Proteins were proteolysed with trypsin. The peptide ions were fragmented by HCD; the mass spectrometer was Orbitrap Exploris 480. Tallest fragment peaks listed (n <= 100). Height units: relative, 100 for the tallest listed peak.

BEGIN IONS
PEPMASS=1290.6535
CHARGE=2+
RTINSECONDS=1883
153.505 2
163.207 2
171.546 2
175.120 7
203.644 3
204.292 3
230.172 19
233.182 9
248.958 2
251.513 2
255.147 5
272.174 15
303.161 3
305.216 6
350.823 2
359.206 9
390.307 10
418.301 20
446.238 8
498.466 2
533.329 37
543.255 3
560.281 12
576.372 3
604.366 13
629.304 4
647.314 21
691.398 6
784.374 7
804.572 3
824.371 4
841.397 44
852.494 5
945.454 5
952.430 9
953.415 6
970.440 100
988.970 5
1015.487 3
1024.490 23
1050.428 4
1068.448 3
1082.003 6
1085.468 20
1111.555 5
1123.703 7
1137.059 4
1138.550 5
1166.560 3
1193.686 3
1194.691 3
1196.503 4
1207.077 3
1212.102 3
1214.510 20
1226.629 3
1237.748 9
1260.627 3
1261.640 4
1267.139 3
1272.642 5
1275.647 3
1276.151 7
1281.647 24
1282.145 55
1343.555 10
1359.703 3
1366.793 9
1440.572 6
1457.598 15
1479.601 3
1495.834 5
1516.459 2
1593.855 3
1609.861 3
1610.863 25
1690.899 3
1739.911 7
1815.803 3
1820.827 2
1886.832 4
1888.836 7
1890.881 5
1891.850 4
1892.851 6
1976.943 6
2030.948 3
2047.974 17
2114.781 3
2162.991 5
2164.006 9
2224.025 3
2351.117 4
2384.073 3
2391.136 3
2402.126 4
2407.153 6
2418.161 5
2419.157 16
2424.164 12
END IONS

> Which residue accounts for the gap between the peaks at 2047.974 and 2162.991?
The residue mass of aspartate (D) is 115.027, which matches the gap of 115.017.

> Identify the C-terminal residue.
Residue: arginine (R).

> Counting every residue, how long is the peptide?
Residue count: 18.

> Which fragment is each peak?
175.120	y1
255.147	y2-NH3
272.174	y2
305.216	cleaved tag
359.206	y3
390.307	a1
418.301	b1
446.238	y4
533.329	b2
543.255	y5-NH3
560.281	y5
576.372	a3
604.366	b3
629.304	y6-H2O
647.314	y6
691.398	b4
784.374	y7
824.371	y8-NH3
841.397	y8
945.454	y14 2+
952.430	y9-H2O
953.415	y9-NH3
970.440	y9
988.970	y15 2+
1015.487	y16-H2O 2+
1024.490	y16 2+
1068.448	y10-NH3
1082.003	y17 2+
1085.468	y10
1111.555	b15 2+
1123.703	b5
1196.503	y11-H2O
1214.510	y11
1237.748	b6
1281.647	precursor-H2O 2+
1282.145	precursor-NH3 2+
1343.555	y12
1366.793	b7
1440.572	y13-NH3
1457.598	y13
1495.834	b8
1610.863	b9
1739.911	b10
1976.943	y15
2030.948	y16-NH3
2047.974	y16
2162.991	y17
2164.006	y17 iso1

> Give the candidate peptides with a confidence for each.
[TMTpro]-IDASK[TMTpro]NEEDEGHSNSSPR
Confidence: 99%

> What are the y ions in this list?
y1, y2, y3, y4, y5, y6, y7, y8, y9, y10, y11, y12, y13, y14, y15, y16 and y17.